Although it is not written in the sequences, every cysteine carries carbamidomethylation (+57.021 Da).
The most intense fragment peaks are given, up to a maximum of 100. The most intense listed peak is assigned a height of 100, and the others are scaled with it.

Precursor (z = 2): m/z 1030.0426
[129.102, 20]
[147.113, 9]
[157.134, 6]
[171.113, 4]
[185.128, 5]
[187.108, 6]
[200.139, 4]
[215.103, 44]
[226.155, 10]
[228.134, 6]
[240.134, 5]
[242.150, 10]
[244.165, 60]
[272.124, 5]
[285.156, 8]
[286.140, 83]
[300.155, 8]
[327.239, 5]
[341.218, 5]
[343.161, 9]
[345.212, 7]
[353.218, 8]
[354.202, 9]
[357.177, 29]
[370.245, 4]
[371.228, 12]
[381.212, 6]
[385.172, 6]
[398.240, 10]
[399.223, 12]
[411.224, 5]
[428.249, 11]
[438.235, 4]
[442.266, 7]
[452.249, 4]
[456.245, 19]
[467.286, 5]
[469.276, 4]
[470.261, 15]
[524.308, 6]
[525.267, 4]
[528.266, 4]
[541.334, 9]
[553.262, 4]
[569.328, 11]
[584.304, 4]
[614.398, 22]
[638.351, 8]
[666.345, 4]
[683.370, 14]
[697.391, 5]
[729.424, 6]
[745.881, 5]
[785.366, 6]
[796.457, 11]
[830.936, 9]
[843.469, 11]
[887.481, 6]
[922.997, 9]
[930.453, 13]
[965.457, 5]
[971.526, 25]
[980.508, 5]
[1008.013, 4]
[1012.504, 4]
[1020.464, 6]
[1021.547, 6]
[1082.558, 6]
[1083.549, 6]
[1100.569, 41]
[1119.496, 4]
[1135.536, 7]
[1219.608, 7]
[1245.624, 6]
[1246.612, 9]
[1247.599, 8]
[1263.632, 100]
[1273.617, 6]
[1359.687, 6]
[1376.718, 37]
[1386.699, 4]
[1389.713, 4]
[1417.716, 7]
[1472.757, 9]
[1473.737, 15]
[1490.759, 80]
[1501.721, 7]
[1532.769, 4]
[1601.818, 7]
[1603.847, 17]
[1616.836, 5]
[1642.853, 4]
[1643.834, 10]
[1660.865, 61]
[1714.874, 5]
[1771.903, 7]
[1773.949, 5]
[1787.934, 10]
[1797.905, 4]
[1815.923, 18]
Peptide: VDALGLNIYEQNDRLTPK (confidence 99%)
Mods: none; Theoretical neutral mass: 2058.0746 Da; Matched intensity: 80%; Observed mass: 2058.071 Da
Peaks accounted for:
* 1263.632 = y10+
* 286.140 = b3+
* 1490.759 = y12+
* 1660.865 = y14+
* 244.165 = y2+
* 215.103 = b2+
* 1100.569 = y9+
* 1376.718 = y11+
* 357.177 = internal-DALG
* 971.526 = y8+
* 614.398 = y5+
* 129.102 = y1-H2O+
* 456.245 = b5+
* 1815.923 = b16+
* 1603.847 = y13+
* 1473.737 = y12-NH3+
* 683.370 = b7+
* 371.228 = a4+
* 399.223 = b4+
* 428.249 = a5+
* 843.469 = y7+
* 796.457 = b8+
* 569.328 = b6+
* 1643.834 = y14-NH3+
* 242.150 = internal-ALG
* 1787.934 = a16+
* 226.155 = y2-H2O+
* 398.240 = internal-LGLN
* 830.936 = y14++
* 147.113 = y1+
* 922.997 = y16++
* 1472.757 = y12-H2O+
* 541.334 = a6+
* 1246.612 = y10-NH3+
* 285.156 = internal-GLN
* 300.155 = internal-DAL
* 345.212 = y3+
* 1083.549 = y9-NH3+
* 1082.558 = y9-H2O+
* 1245.624 = y10-H2O+
* 729.424 = y6+
* 157.134 = internal-AL-CO
* 887.481 = y15++
* 187.108 = a2+
* 1359.687 = y11-NH3+
* 228.134 = internal-LN
* 381.212 = b4-H2O+
* 1714.874 = b15+
* 341.218 = internal-LNI
* 1773.949 = y15+
* 185.128 = internal-AL
* 745.881 = y12++
* 980.508 = y17++
* 438.235 = b5-H2O+
* 1642.853 = y14-H2O+
* 666.345 = b7-NH3+
* 1797.905 = b16-H2O+
* 171.113 = internal-LG
* 200.139 = internal-LN-CO

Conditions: Derived from Homo sapiens. Sample details: clinical group: histologically normal; time: adult; material: natural killer cells; extract: basic reversed-phase peptide fractionation; method: basic reversed-phase fractionation, LTQ Orbitrap Elite; fraction: 02. Fragmentation: HCD.